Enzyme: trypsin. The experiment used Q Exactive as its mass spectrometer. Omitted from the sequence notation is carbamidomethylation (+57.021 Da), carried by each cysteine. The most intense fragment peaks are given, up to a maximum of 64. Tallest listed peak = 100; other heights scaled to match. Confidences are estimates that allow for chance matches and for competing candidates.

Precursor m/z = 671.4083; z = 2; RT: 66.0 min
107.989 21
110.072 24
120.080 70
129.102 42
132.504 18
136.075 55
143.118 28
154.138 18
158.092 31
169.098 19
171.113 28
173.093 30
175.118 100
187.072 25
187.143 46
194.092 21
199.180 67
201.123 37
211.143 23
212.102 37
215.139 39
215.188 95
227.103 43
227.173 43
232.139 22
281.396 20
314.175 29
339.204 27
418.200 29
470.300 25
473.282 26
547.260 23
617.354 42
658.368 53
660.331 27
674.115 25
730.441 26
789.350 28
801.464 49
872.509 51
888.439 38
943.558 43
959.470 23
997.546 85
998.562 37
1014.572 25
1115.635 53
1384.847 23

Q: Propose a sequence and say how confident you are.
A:
#1 ILTAAAALLTLDR (prob. 99%)

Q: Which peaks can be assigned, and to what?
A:
m/z 158.092: y1-NH3
m/z 175.118: y1
m/z 199.180: a2
m/z 227.173: b2
m/z 470.300: b5
m/z 617.354: y5
m/z 730.441: y6
m/z 801.464: y7
m/z 872.509: y8
m/z 943.558: y9
m/z 997.546: y10-NH3
m/z 1014.572: y10
m/z 1115.635: y11
Probably mixed in: TIAQTVGEGVVAVELEGEGR, charge 3, m/z 672.02; its peaks: b2 215.139, y2 232.139, y4 418.200, y6 660.331, y8 888.439, y9 959.470